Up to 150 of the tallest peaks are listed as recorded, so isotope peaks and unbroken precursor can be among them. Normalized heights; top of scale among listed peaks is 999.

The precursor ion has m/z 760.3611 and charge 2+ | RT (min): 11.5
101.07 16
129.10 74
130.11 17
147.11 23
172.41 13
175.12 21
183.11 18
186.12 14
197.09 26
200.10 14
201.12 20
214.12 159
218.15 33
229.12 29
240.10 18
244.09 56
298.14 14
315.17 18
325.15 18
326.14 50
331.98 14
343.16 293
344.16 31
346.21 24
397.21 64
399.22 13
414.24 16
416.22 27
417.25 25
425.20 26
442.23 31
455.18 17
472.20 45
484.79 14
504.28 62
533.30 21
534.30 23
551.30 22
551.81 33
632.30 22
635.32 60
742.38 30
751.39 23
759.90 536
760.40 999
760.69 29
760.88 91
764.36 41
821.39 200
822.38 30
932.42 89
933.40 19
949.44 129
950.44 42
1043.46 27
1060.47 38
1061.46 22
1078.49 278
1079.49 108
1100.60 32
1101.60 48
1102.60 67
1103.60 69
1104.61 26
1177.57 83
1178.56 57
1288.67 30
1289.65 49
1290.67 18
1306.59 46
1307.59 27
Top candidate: VNEVEQGEMSAQAK 99%
Precursor mass error: +6.1 ppm; Share of listed intensity explained: 47%; Bonds covered: 12 of 13; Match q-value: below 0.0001; Taxon: Acididesulfobacillus acetoxydans; Neutral mass: 1518.708 Da; Residues whose order the peaks leave open: V1-N2
Fragment matches: imm. Q = 101.07; y1-H2O = 129.10; y1-H2O isotope = 130.11; y1 = 147.11; a2 = 186.12; b2-NH3 = 197.09; internal AQ = 200.10; y2-NH3 = 201.12; b2 = 214.12; y2 = 218.15; internal EV = 229.12; internal NE = 244.09; a3 = 315.17; b3-H2O = 325.15; b3-NH3 = 326.14; b3 = 343.16; b3 isotope = 344.16; y3 = 346.21; a4 = 414.24; y4 = 417.25; b4-NH3 = 425.20; b4 = 442.23; internal NEVE = 472.20; y5 = 504.28; y6 = 635.32; y7 = 764.36; y8 = 821.39; y9-NH3 = 932.42; y9 = 949.44; y9 isotope = 950.44; y10-H2O = 1060.47; y10-NH3 = 1061.46; y10 = 1078.49; y10 isotope = 1079.49; y11 = 1177.57; y12 = 1306.59; y12 isotope = 1307.59

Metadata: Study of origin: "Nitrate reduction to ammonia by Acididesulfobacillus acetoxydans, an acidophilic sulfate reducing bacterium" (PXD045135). The biological source of the sample is Acididesulfobacillus acetoxydans. Sample details: strain: DSM 29876; material: cells; medium: anoxic basal medium with glycerol and yeast extract; time: mid-exponential phase; treatment: sulfate as electron acceptor (20 mM sulfate). Protease: trypsin. The spectra come from Orbitrap Exploris 480, and fragmentation was by HCD.